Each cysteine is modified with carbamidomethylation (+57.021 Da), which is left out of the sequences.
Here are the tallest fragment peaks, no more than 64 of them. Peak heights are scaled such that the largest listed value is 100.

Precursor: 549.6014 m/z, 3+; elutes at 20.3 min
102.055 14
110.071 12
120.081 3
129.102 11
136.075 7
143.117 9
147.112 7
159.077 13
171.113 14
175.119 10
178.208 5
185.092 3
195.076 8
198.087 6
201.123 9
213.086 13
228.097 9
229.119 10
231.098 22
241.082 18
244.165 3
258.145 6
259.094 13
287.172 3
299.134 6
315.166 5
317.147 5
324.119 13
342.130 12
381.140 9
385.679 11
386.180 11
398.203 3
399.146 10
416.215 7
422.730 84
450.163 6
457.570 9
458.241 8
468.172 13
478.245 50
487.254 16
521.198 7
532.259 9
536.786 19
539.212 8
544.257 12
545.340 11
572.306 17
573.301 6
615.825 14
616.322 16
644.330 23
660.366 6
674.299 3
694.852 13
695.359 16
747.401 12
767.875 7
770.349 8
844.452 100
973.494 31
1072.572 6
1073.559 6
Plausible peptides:
- EETGSAVEPSDEIKR | confident, 99%
Theoretical neutral mass: 1645.7795 Da
Precursor mass error: +1.7 ppm
Share of listed intensity explained: 72%
Precursor neutral mass: 1645.782 Da
Order not shown by the fragments: E12-K14
Peak annotations: y(1) +R (175.119), y(4) +EIK (545.340), y(5) +D (660.366), y(6) +S (747.401), y(7) +P (844.452), y(7)^2 (422.730), y(8) +E (973.494), y(8)^2 (487.254), y(9) +V (1072.572), y(9)^2 (536.786), y(10)^2 +A (572.306), y(11)^2 +S (615.825), y(12)^2 +G (644.330), y(13)^2 +T (694.852), b(2) +EE (259.094), b(7) (674.299), y(8)-H2O^2 (478.245), b(2)-H2O (241.082), b(3)-H2O (342.130), b(4)-H2O (399.146), a(1) (102.055), a(2) (231.098), internal AV-CO (143.117), internal TG (159.077), internal AV (171.113), internal PS (185.092), internal VE-CO (201.123), internal VE (229.119), internal SAV (258.145), internal GSAV (315.166), internal TGSA (317.147), y(11)^2 M+1 (616.322), y(13)^2 M+1 (695.359), y(9) M+1 (1073.559)

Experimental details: Recorded for this sample: run type: standard; material: synthetic tryptic peptide pool. The measurements used Orbitrap Fusion ETD as the mass spectrometer and HCD for fragmentation. The sample consists of synthetic peptides.